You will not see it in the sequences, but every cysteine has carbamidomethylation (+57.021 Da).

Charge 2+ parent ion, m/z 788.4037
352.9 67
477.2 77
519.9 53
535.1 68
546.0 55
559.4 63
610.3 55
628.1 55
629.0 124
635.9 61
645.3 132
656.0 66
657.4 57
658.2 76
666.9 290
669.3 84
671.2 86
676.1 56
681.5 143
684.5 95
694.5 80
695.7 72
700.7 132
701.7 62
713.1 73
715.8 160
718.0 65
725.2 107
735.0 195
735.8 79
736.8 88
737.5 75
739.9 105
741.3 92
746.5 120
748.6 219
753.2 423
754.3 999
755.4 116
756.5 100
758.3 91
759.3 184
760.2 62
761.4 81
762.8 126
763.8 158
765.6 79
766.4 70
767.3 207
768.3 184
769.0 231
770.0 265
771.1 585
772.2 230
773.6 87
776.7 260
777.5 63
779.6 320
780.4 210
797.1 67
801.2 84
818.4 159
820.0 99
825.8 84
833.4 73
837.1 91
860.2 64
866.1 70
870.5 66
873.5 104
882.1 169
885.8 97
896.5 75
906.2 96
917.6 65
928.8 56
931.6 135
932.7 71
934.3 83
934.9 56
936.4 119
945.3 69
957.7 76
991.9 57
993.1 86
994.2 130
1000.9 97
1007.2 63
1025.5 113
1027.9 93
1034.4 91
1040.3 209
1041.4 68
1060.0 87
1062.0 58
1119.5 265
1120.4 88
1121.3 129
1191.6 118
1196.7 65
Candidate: IGNTAGMIDNIIESK
Assignment confidence: fairly high, 90%
Modified residues: none
Molecular formula: C66H114N18O24S
Precursor mass error: -2.9 ppm
Bonds covered: 4 of 14
Residues whose order the peaks leave open: I1-A5, G6-M7, N10-K15
Ions assigned:
ion	m/z
b_7	645.3
b_8-NH3	741.3
b_8	758.3
prec-H2O++	779.6
y_7	818.4
b_9	873.5
y_8	931.6
y_8 iso1	932.7
y_10	1119.5
y_10 iso1	1120.4
b_12-NH3	1196.7

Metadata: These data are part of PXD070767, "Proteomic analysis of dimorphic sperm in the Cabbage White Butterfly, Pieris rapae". Species of origin: Pieris rapae rapae. Sperm from ejaculatory duct separated by panning in PBS with protease inhibitor, pelleted; tryptic peptides on 50 cm PepMap C18, 240 min gradient, Orbitrap Fusion Lumos DDA positive mode, CID MS2; label-free quantification in Proteome Discoverer 2.4. Sample details: health: wild-caught adult male. Proteins were cut into peptides with trypsin. Spectra from Orbitrap Fusion Lumos, fragmentation method CID. MS2 resolution: low (0.5 m/z tolerance).